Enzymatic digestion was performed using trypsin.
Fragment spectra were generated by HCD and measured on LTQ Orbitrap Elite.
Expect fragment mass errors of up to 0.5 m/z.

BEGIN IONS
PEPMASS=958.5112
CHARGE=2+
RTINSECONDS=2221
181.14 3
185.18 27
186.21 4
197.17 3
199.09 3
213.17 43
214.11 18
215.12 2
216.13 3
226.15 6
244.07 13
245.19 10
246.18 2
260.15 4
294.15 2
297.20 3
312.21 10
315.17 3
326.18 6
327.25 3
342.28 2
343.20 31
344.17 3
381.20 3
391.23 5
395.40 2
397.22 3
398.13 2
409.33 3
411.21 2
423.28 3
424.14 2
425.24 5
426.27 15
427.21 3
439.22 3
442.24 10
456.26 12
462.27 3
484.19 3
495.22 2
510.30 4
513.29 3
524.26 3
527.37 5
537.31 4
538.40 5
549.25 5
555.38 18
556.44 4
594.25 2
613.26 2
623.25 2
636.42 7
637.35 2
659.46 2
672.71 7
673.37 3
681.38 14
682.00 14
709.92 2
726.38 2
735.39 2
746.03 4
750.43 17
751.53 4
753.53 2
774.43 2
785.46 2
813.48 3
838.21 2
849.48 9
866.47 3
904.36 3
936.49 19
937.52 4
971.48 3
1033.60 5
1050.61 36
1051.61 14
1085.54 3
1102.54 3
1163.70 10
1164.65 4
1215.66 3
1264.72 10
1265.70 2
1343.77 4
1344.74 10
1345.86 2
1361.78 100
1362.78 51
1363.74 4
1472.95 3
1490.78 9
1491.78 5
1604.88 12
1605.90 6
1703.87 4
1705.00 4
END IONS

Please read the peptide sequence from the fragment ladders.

Precursor neutral mass is 1915.008 Da (m/z 958.5112, charge state 2+).

y fragments, read from the C-terminus, starting with one water and one proton (19.018):
y2 260.15: +241.13 = a mass that would fit K/Q + L/I
y3 391.23: +131.08 = M
y4 462.27: +71.04 = A
y5 549.25: +86.98 = S
y6 636.42: +87.17 = S
y7 750.43: +114.01 = N
y? 936.49: +186.06 = a mass that would fit W, or A + D, or E + G, or S + V
y? 1050.61: +114.12 = N
y? 1163.70: +113.09 = L/I
y? 1264.72: +101.02 = T
y? 1361.78: +97.06 = P
y? 1490.78: +129.00 = E
y? 1604.88: +114.10 = N
y? 1703.87: +98.99 = V
Taking the last y ion from MH+ leaves 212.15 = a mass that would fit D + P, or L/I + V

For the b series, read from the N-terminus and start from a proton (1.007):
b2 213.17: +212.16 = a mass that would fit D + P, or L/I + V
b3 312.21: +99.04 = V
b4 426.27: +114.06 = N
b5 555.38: +129.11 = E
b7 753.53: +198.15 = a mass that would fit P + T, or V + V
b8 866.47: +112.94 = L/I

So far the sequence reads <gap 212.16>VNEPTLN<gap 186.06>NSSAM<gap 241.13>, with masses in place of the unread parts. I and L are not distinguished.

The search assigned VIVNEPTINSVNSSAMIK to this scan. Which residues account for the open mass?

212.16 = VI (calculated 212.152)
186.06 = SV (calculated 186.100)
241.13 = IK (calculated 241.179)
The peptide's calculated mass is 1915.008 Da.

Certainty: 0.99
Annotation: 185.18 is a(2), 213.17 is b(2), 260.15 is y(2), 312.21 is b(3), 391.23 is y(3), 409.33 is b(4)-NH3, 426.27 is b(4), 427.21 is b(4) isotope, 462.27 is y(4), 527.37 is a(5), 537.31 is b(5)-H2O, 538.40 is b(5)-NH3, 549.25 is y(5), 555.38 is b(5), 556.44 is b(5) isotope, 636.42 is y(6), 637.35 is y(6) isotope, 681.38 is y(13)^2+, 735.39 is b(7)-H2O, 746.03 is y(14)^2+, 750.43 is y(7), 751.53 is y(7) isotope, 753.53 is b(7), 849.48 is y(8) or b(8)-NH3, 866.47 is b(8), 936.49 is y(9), 937.52 is y(9) isotope, 1033.60 is y(10)-NH3, 1050.61 is y(10), 1051.61 is y(10) isotope, 1163.70 is y(11), 1164.65 is y(11) isotope, 1264.72 is y(12), 1265.70 is y(12) isotope, 1343.77 is y(13)-H2O, 1344.74 is y(13)-NH3, 1345.86 is y(13)-NH3 isotope, 1361.78 is y(13), 1362.78 is y(13) isotope, 1490.78 is y(14), 1491.78 is y(14) isotope, 1604.88 is y(15), 1605.90 is y(15) isotope, 1703.87 is y(16), 1705.00 is y(16) isotope